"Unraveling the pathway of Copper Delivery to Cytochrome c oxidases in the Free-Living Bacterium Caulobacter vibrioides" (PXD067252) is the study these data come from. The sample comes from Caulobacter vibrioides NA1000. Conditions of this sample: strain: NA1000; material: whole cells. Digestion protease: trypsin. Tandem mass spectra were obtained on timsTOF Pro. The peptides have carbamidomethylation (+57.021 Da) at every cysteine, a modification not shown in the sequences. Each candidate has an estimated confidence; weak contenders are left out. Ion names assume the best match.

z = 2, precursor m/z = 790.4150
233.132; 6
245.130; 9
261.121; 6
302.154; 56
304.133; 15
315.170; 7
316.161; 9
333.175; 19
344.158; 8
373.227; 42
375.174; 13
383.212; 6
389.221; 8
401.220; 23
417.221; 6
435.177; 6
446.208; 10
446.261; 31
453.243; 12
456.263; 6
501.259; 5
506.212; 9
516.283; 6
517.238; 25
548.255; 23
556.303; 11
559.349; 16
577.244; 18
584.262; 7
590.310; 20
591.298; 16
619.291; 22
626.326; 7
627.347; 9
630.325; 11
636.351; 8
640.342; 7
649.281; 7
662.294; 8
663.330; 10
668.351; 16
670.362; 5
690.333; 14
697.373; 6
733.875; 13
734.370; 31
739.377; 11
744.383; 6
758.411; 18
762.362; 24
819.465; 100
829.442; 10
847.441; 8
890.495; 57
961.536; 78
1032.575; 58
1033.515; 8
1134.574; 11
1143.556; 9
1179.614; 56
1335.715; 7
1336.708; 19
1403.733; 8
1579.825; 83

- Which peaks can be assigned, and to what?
    333.175 y3
  446.261 y4
  559.349 y5
  819.465 y7
  890.495 y8
  961.536 y9
  1032.575 y10
  1179.614 y11
  590.310 y11^2+
  1335.715 y13
  668.351 y13^2+
  733.875 y14^2+
  245.130 b2
  302.154 b3
  401.220 b4
  548.255 b5
  619.291 b6
  690.333 b7
  1134.574 b11
  315.170 y3-H2O
  636.351 y13-CH4SO^2+
  383.212 b4-H2O
  697.373 b8-CH4SO
  373.227 a4
  591.298 a6
  1579.825 p
  304.133 internal-GVM[Oxidation]

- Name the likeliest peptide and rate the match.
  1. LMGVM[Oxidation]AAAPYLLEGK (confidence 99%)

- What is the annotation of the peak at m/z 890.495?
  m/z 890.495 corresponds to y8, i.e. the last 8 residues (APYLLEGK), charge 1+.

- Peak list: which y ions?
  y3, y4, y5, y7, y8, y9, y10, y11, y13 and y14.

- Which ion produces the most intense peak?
  Ion: y7. m/z: 819.465. Corresponds to the last 7 residues (PYLLEGK), charge 1+.

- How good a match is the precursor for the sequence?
  theoretical_mz=790.4148; error=+0.3 ppm.